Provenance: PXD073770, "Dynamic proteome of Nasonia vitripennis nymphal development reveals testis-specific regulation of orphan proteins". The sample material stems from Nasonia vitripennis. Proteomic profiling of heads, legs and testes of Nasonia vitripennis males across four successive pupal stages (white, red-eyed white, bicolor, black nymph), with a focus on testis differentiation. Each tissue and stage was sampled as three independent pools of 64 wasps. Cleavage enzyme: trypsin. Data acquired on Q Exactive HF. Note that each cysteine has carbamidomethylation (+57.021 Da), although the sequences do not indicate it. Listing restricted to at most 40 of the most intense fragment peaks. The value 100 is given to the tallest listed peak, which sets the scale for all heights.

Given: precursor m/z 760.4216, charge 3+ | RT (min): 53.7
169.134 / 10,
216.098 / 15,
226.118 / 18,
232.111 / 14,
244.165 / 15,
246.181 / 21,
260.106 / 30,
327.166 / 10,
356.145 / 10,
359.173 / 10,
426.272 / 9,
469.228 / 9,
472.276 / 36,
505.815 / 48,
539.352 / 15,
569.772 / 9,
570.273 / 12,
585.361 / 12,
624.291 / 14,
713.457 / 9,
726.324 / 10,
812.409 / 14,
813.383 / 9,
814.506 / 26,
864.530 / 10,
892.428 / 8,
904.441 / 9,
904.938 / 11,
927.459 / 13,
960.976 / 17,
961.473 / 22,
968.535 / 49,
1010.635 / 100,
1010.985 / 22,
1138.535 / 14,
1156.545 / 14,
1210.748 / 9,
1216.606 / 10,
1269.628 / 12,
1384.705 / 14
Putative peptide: TNKPEEIQESLPVTKLPEVK
Estimated probability: 99%
Modified residues: none; Chemical formula: C101H171N25O34; Mass error: +0.4 ppm; Matched intensity: 49%; Bonds covered: 11 of 19; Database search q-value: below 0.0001; Stretches of unproven order: T1-N2, P4-I7, Q8-E9, P12-V13, P17-E18, V19-K20
Marked peaks: 216.098 b2+, 246.181 y2+, 327.166 b3-NH3+, 356.145 internal PEE, 426.272 internal PVTK, 469.228 internal PEEI, 472.276 y4+, 505.815 y9++, 539.352 internal PVTKL, 569.772 b10-H2O++, 570.273 b10-H2O++ isotope, 585.361 y5+, 713.457 y6+, 812.409 b7+, 814.506 y7+, 968.535 y17++, 1138.535 b10-H2O+, 1156.545 b10+, 1210.748 y11+, 1269.628 b11+